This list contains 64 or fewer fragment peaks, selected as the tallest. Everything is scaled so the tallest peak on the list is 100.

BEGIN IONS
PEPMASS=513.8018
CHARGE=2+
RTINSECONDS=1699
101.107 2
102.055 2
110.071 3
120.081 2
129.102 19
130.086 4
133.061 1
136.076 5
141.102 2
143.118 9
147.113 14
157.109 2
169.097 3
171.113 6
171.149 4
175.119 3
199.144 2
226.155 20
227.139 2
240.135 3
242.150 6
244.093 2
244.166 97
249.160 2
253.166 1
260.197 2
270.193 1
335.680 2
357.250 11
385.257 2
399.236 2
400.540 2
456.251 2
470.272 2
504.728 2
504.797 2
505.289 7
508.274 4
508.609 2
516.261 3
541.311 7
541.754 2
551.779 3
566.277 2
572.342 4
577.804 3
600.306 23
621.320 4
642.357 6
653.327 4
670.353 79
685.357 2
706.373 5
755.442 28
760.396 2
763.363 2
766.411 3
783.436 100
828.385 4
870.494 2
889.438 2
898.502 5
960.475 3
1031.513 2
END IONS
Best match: RLEAAELPK
Certainty: firm
Chemical formula: C45H79N13O14; Calculated monoisotopic mass: 1025.5869 Da; Precursor error: +2.0 ppm; Share of listed intensity explained: 75%; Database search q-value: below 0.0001; Residues the ladder does not order: none
Fragment annotation: immonium K at 101.107, immonium E at 102.055, y1-H2O at 129.102, y1-NH3 at 130.086, y1 at 147.113, y2-H2O at 226.155, y2-NH3 at 227.139, y2 at 244.166, b2-NH3 at 253.166, b2 at 270.193, b6 2+ at 335.680, y3 at 357.250, b3 at 399.236, b4 at 470.272, precursor-H2O 2+ at 504.797, precursor-NH3 2+ at 505.289, b5 at 541.311, a6 at 642.357, b6-NH3 at 653.327, b6 at 670.353, a7 at 755.442, b7-NH3 at 766.411, b7 at 783.436, y8 at 870.494
Probable second peptide in the scan: AVAVPAAAEEEKQAR (3+, m/z 513.94): b2 at 171.113, y1 at 175.119, b3 at 242.150, y6 at 760.396, y7 at 889.438, y8 at 960.475, y9 at 1031.513

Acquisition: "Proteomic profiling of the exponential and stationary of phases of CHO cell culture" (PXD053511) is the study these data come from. Sample: Cricetulus griseus. Recorded for this sample: strain: CHO-K1GS (non-antibody producing); material: cell pellet; medium: CD FortiCHO with 4 mM L-glutamine; treatment: cycloheximide before harvest; dose: 100 µg/ml for 5 min; time: 96 h (exponential phase). The proteins were cleaved with trypsin. Peptides were fragmented with HCD and the spectra were recorded on Orbitrap Eclipse.